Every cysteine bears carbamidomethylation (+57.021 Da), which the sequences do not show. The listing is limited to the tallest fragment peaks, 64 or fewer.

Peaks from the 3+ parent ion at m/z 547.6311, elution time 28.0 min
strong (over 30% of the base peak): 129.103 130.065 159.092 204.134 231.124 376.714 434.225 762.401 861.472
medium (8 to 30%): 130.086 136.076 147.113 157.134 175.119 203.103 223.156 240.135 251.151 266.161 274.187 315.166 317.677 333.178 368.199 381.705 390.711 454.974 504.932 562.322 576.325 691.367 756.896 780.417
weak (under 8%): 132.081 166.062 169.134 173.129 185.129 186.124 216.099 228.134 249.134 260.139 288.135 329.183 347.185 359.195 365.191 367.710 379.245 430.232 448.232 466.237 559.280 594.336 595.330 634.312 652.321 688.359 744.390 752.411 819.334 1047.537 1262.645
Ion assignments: y1 +K 147.11, y2 +G 204.13, y3 +E 333.18, y4 +T 434.23, y5 +K 562.32, y6 +E 691.37, y7 +A 762.40, y7 2+ 381.71, y8 +V 861.47, y9 +W 1047.54, y11 +NT 1262.65, y12 2+ +I 688.36, y13 2+ +H 756.90, y13 3+ 504.93, b2 +KH 266.16, b3 +I 379.25, b5 +NT 594.34, b6 +W 780.42, b6 2+ 390.71, y1-H2O 129.10, y1-NH3 130.09, y2-H2O 186.12, y3-H2O 315.17, y7-H2O 744.39, b2-NH3 249.13, b5-H2O 576.33, b10-H2O 2+ 595.33, NT internal 216.10, HI-CO internal 223.16, IN internal 228.13, HI internal 251.15, TW-CO internal 260.14, TW internal 288.14, INT internal 329.18, EKT internal 359.20, HIN internal 365.19, AEKT internal 430.23, immonium W 159.09
Match: KHINTWVAEKTEGK 99%
Molecular formula: C73H117N21O22; Theoretical neutral mass: 1639.8682 Da; Precursor error: +2.0 ppm; Matched intensity: 67%; Bonds covered: 12 of 13; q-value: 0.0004; Protein: Serpin B6 (SERPINB6, P35237); Protein's organism: Homo sapiens; Stretches of unproven order: N4-T5

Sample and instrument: In terms of species, the sample is from Homo sapiens. The sample: material: lens fiber cells; extract: urea-soluble fraction; lens region: inner nucleus. The peptides come from proteins digested with trypsin. The peptide ions were fragmented by HCD; the mass spectrometer was Q Exactive.